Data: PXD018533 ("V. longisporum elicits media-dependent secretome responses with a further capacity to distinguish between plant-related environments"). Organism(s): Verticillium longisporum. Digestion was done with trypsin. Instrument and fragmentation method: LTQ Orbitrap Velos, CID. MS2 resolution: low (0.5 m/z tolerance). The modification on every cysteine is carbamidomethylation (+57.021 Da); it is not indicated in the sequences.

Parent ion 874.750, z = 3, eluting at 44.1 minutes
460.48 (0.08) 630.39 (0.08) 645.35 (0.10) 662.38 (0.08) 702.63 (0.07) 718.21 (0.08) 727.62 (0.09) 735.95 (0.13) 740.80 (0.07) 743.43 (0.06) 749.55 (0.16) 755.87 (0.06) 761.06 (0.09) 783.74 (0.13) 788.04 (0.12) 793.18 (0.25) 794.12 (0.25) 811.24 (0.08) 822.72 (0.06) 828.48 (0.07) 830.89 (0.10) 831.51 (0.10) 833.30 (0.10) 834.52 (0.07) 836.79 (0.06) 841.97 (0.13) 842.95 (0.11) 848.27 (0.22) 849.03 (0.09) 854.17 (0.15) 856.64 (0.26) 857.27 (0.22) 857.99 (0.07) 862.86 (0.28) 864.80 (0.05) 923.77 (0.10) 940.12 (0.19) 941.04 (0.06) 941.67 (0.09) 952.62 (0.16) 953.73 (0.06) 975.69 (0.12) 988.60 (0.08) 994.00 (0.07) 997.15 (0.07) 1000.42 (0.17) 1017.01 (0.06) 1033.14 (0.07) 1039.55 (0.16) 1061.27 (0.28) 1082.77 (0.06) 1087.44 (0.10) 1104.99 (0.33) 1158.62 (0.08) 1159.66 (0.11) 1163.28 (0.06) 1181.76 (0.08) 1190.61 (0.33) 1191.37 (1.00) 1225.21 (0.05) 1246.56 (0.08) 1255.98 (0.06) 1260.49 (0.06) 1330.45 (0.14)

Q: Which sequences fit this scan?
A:
1. IEGDSGCGTTLQHNLVM[Oxidation]YGIVADR - firm

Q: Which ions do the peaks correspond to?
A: y7+ = 793.18, y8+ = 940.12, y9+ = 1039.55, y14++ = 822.72, y16++ = 923.77, y17++ = 952.62, y19++ = 1061.27, y20++ = 1104.99, y22++ = 1190.61, y22+++ = 794.12, b14++ = 735.95, b16++ = 841.97, y8+ 13C = 941.04

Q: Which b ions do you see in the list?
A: b14 and b16.

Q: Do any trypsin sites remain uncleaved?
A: Zero missed sites.

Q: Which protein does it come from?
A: Tyrosinase copper-binding domain-containing protein (BN1723_012874, A0A0G4LMV7), residues 297 to 320; number of other genes with the same peptide: 1.